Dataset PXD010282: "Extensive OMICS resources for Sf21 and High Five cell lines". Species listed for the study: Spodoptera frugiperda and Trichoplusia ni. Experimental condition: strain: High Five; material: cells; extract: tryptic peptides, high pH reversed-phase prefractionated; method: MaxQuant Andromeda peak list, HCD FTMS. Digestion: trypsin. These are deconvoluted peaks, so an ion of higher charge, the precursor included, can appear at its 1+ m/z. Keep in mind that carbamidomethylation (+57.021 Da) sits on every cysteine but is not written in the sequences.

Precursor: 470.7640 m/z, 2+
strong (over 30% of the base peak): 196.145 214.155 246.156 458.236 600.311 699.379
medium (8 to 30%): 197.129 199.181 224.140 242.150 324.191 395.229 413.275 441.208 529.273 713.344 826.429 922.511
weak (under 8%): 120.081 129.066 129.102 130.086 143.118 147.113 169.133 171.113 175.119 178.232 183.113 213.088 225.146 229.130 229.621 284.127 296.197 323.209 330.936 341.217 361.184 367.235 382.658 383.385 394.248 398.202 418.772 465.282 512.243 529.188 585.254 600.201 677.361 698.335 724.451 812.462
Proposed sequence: QIVAAPDAR - likely or QLVAAPDAR - long shot
The I/L forms fit the peaks equally well.
Matched peaks (best match): int(VA-CO) (143.118), int(VA) (171.113), y1 (175.119), int(PD) (213.088), a2 (214.155), b2-H2O (224.140), y2-NH3 (229.130), y4 2+ (229.621), b2 (242.150), y2 (246.156), int(APD) (284.127), b3-H2O (323.209), b3-NH3 (324.191), b3 (341.217), y3 (361.184), b4-H2O (394.248), b4-NH3 (395.229), y4-NH3 (441.208), y4 (458.236), b5-H2O (465.282), y5-NH3 (512.243), y5 (529.273), y6 (600.311), b7-H2O (677.361), y7 (699.379), y8 (812.462)